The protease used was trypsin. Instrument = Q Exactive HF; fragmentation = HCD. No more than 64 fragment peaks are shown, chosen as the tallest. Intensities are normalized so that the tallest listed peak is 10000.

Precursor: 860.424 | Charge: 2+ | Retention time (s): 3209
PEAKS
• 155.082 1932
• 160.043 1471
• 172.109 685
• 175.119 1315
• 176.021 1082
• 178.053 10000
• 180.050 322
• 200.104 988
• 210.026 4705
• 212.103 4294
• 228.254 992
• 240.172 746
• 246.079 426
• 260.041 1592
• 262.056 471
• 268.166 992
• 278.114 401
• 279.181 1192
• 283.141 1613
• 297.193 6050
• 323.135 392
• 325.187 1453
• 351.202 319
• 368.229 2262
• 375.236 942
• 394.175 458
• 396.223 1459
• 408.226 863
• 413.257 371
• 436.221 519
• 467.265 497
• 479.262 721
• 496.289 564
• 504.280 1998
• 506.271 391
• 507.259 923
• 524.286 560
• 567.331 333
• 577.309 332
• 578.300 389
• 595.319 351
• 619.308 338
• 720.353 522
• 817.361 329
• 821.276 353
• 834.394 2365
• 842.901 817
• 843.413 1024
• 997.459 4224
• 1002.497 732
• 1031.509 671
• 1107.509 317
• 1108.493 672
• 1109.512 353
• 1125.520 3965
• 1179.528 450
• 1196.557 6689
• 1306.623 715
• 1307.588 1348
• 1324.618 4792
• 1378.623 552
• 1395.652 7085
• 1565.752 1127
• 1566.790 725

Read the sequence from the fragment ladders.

The precursor appears at m/z 860.424 with charge 2+; its neutral mass is 1718.833 Da.

y ladder, starting at 19.018 for water plus a proton, read from the C-terminus:
y1 175.119: +156.101 = R
y3 375.236: +200.117 = a gap that may be L/I + S, or T + V (this step gives no order)
y4 504.280: +129.044 = E
y5 619.308: +115.028 = D
y6 720.353: +101.045 = T
y7 834.394: +114.041 = N
y8 997.459: +163.065 = Y
y9 1125.520: +128.061 = Q
y10 1196.557: +71.037 = A
y11 1324.618: +128.061 = Q
y12 1395.652: +71.034 = A
y14 1565.752: +170.100 = a gap that may be A + V, or G + L/I (this step gives no order)
Mass difference, last y ion to MH+: 154.09 = a gap that may be G + P (this step gives no order)

b ladder, starting at 1.007 for a proton, read from the N-terminus:
b2 155.082: +154.075 = a gap that may be G + P (this step gives no order)
b3 212.103: +57.021 = G
b4 325.187: +113.084 = L/I
b5 396.223: +71.036 = A
b6 524.286: +128.063 = Q
b7 595.319: +71.033 = A

What the steps support is [154.075]GLAQAQYNTDE[200.117]R; they leave the rest open. I and L are not distinguished.

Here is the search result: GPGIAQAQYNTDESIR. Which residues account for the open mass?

The gap of 154.075 is GP, calculated 154.074.
The gap of 200.117 is SI, calculated 200.116.
The whole peptide comes to 1718.822 Da, against 1718.833 measured.

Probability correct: 99%
Ions assigned: b_2 155.082, int(AQ-CO) 172.109, y_1 175.119, int(AQ) 200.104, b_3 212.103, int(PGI) 268.166, int(YN) 278.114, a_4 297.193, b_4 325.187, a_5 368.229, y_3 375.236, b_5 396.223, int(PGIAQ) 467.265, a_6 496.289, y_4 504.280, b_6-H2O 506.271, b_6-NH3 507.259, b_6 524.286, b_7-H2O 577.309, b_7-NH3 578.300, b_7 595.319, y_5 619.308, y_6 720.353, y_7-NH3 817.361, y_7 834.394, y_8 997.459, y_9-H2O 1107.509, y_9-NH3 1108.493, y_9 1125.520, y_10-NH3 1179.528, y_10 1196.557, y_11-NH3 1307.588, y_11 1324.618, y_12-NH3 1378.623, y_12 1395.652, y_14 1565.752